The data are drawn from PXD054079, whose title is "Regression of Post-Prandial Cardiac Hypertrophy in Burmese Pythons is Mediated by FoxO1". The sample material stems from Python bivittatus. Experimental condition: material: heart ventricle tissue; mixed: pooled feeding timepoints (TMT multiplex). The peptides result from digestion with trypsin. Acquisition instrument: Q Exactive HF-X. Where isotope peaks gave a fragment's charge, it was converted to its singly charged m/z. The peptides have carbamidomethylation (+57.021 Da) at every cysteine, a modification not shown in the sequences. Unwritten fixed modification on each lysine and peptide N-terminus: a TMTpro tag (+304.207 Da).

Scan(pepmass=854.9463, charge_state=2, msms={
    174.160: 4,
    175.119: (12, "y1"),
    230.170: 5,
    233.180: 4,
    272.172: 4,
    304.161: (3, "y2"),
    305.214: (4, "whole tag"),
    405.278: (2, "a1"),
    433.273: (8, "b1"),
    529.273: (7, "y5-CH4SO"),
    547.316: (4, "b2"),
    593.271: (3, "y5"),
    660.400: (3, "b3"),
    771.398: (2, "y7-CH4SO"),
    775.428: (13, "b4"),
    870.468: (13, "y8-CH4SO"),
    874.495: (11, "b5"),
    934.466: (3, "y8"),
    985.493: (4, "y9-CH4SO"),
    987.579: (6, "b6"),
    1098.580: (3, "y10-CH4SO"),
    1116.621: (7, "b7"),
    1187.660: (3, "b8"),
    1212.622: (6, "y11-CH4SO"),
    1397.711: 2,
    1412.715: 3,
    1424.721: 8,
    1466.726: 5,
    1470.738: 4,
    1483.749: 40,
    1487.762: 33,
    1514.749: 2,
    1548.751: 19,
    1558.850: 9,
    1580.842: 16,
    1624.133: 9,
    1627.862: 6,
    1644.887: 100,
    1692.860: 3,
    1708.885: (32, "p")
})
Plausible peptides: {"QNLDVIEAAM(+15.99)ER": "99%"}
PTMs: oxidation on M10; Elemental formula: C65[13C]7H122N18[15N]2O25S; Theoretical neutral mass: 1707.8786 Da; Explained intensity: 35%; Source protein: ATP-dependent Clp protease proteolytic subunit (CLPP, A0A9F2KUI3); Protein positions: 179-190